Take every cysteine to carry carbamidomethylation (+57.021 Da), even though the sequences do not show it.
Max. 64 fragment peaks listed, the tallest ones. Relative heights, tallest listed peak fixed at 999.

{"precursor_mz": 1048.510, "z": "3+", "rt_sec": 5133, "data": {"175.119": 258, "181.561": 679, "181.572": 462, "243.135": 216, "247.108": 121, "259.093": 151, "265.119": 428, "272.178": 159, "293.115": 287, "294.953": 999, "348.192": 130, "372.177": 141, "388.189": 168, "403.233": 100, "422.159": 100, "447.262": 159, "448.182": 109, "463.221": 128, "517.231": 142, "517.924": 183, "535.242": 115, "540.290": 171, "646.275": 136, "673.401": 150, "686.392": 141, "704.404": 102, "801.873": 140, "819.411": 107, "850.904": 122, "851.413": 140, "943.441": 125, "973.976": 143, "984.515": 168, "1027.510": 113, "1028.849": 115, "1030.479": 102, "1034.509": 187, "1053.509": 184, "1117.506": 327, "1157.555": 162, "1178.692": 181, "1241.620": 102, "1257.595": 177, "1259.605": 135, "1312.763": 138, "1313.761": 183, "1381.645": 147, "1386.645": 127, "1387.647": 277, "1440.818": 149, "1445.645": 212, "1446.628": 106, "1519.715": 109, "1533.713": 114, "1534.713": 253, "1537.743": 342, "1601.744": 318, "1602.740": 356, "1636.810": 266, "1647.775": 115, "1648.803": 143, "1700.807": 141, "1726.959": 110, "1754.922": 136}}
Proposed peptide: EYLEEYK[+42.0106]SLFVVGVDNVSSQQM[+15.9949]HEVR
Confidence in the match: 90%
Molecular formula: C138H211N35O47S; Calculated mass: 3142.4917 Da; Cleavages seen: 12 of 25; Protein: Large ribosomal subunit protein uL10 (RPP0, P05317); Protein positions: 17-42; Organism: Saccharomyces cerevisiae; Precursor neutral mass: 3142.508 Da
Fragment assignments: y1 at 175.119 | y3 at 403.233 | y4 at 540.290 | y7 at 943.441 | y8 at 1030.479 | y9 at 1117.506 | y12 at 1445.645 | y14 at 1601.744 | y15 at 1700.807 | y15++ at 850.904 | y17++ at 973.976 | b2 at 293.115 | b4 at 535.242 | y7-H2O++ at 463.221 | y9-CH4SO at 1053.509 | y12-CH4SO at 1381.645 | y14-CH4SO at 1537.743 | y15-CH4SO at 1636.810 | b3-H2O at 388.189 | b4-H2O at 517.231 | b5-H2O at 646.275 | a2 at 265.119 | int SLF at 348.192 | int LEE at 372.177 | int EEY at 422.159 | int SLFV at 447.262 | y15++ isotope at 851.413 | y14 isotope at 1602.740

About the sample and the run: Species: Saccharomyces cerevisiae. Sample conditions: material: cells; medium: medium lacking leucine and uracil. Protein digestion was performed with trypsin. Acquired on Orbitrap Eclipse with HCD.